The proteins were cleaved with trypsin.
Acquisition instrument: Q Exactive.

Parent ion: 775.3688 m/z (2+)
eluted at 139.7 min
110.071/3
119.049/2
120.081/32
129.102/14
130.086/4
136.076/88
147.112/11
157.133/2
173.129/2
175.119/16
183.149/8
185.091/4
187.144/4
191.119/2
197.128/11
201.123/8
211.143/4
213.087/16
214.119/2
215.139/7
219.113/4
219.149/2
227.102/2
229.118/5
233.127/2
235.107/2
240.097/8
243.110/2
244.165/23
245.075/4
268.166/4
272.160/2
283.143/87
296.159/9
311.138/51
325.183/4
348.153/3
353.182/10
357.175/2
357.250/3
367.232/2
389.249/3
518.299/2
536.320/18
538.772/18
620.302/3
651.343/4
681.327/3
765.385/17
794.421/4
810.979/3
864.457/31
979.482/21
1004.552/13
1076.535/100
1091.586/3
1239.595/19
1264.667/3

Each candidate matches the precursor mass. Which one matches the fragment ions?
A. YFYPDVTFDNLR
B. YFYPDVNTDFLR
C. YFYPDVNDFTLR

C.

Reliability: near certain
Peak labels: F immonium = 120.081 | Y immonium = 136.076 | y1 = 175.119 | internal PD-CO = 185.091 | internal TL-CO = 187.144 | internal TL-H2O = 197.128 | internal PD = 213.087 | internal VN = 214.119 | internal TL = 215.139 | a2 = 283.143 | b2 = 311.138 | y3 = 389.249 | y4 = 536.320 | y9^2 = 538.772 | y10^2 = 620.302 | y5 = 651.343 | y6 = 765.385 | y7 = 864.457 | y8 = 979.482 | y9 = 1076.535 | y10 = 1239.595